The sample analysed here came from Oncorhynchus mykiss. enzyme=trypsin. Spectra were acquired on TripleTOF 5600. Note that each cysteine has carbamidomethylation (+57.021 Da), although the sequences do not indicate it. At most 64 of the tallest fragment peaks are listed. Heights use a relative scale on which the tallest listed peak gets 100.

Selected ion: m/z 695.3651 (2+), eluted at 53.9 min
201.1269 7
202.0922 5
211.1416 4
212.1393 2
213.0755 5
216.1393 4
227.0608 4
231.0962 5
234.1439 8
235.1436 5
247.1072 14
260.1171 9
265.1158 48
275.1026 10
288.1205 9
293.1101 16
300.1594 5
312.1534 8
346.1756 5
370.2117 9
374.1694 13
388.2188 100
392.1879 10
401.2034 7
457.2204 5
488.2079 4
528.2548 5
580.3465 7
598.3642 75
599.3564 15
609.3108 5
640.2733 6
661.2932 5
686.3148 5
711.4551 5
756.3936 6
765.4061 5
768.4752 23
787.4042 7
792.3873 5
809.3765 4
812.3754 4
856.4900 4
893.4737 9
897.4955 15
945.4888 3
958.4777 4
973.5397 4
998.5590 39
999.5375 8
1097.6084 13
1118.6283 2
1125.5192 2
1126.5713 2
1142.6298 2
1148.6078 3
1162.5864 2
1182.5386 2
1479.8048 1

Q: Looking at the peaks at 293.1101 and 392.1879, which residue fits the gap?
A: Difference 99.0778, in line with valine (V) (residue mass 99.0684).

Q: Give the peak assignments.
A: 234.1439 [y2 +SK], 388.2188 [y4 +PG], 598.3642 [y6 +PL], 768.4752 [y8 +GI], 897.4955 [y9 +E], 998.5590 [y10 +T], 1097.6084 [y11 +V], 293.1101 [b2 +EY], 392.1879 [b3 +V], 792.3873 [b7], 370.2117 [y4-18], 580.3465 [y6-18], 275.1026 [b2-18], 374.1694 [b3-18], 661.2932 [b6-18], 265.1158 [a2], 231.0962 [TE internal], 288.1205 [TEG internal], 401.2034 [TEGI internal]

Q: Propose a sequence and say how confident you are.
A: EYVTEGIPLPGSK
Certainty: secure

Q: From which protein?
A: Na(+)/H(+) exchange regulatory cofactor NHE-RF (GSONMT00013217001, A0A060XG65), residues 103 to 115 (other genes whose proteins hold it: 1).

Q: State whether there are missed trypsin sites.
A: No site was missed.

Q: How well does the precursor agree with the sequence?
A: Calc. m/z 695.3666, error -2.2 ppm.